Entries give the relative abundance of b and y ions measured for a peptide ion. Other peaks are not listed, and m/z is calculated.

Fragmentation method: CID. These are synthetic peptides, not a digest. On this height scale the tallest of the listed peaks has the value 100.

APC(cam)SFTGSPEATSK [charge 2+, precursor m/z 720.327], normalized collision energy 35
m=1293.542 h=7 b(13)
m=1271.557 h=24 y(12)
m=1206.510 h=8 b(12)
m=1111.527 h=45 y(11)
m=1105.462 h=7 b(11)
m=1034.425 h=7 b(10)
m=1024.495 h=42 y(10)
m=905.382 h=2 b(9)
m=877.426 h=100 y(9)
m=808.329 h=11 b(8)
m=776.378 h=75 y(8)
m=684.809 h=80 y(13)^2
m=664.276 h=22 b(6)
m=636.282 h=26 y(12)^2
m=632.325 h=49 y(6)
m=563.228 h=23 b(5)
m=556.267 h=4 y(11)^2
m=535.272 h=12 y(5)
m=512.751 h=2 y(10)^2
m=439.217 h=2 y(9)^2
m=416.160 h=9 b(4)
m=406.230 h=13 y(4)
m=388.693 h=8 y(8)^2
m=360.182 h=2 y(7)^2
m=335.193 h=12 y(3)
m=329.128 h=14 b(3)
m=234.145 h=5 y(2)

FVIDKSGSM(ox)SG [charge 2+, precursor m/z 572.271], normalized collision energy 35
m=981.471 h=8 b(9)
m=897.398 h=100 y(9)
m=834.436 h=4 b(8)
m=784.314 h=44 y(8)
m=747.404 h=5 b(7)
m=690.382 h=5 b(6)
m=669.287 h=9 y(7)
m=603.350 h=6 b(5)
m=541.192 h=16 y(6)
m=534.755 h=13 b(10)^2
m=498.737 h=2 y(10)^2
m=491.239 h=6 b(9)^2
m=475.255 h=7 b(4)
m=454.160 h=4 y(5)
m=449.203 h=15 y(9)^2
m=397.139 h=4 y(4)
m=374.205 h=1 b(7)^2
m=360.228 h=8 b(3)
m=310.107 h=2 y(3)
m=247.144 h=37 b(2)

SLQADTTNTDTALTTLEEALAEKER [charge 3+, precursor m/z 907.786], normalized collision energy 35
m=1288.674 h=1 y(11)
m=1261.117 h=11 y(23)^2
m=1197.088 h=100 y(22)^2
m=1161.569 h=77 y(21)^2
m=1104.056 h=54 y(20)^2
m=1074.543 h=1 y(9)
m=1053.532 h=53 y(19)^2
m=1047.459 h=2 b(10)
m=1003.008 h=42 y(18)^2
m=945.986 h=22 y(17)^2
m=932.432 h=2 b(9)
m=895.463 h=6 y(16)^2
m=837.949 h=6 y(15)^2
m=831.384 h=2 b(8)
m=816.457 h=1 y(7)
m=787.425 h=2 y(14)^2
m=751.907 h=2 y(13)^2
m=745.420 h=2 y(6)
m=717.341 h=4 b(7)
m=695.365 h=2 y(12)^2
m=632.336 h=1 y(5)
m=616.294 h=6 b(6)
m=515.246 h=4 b(5)
m=400.219 h=6 b(4)
m=329.182 h=5 b(3)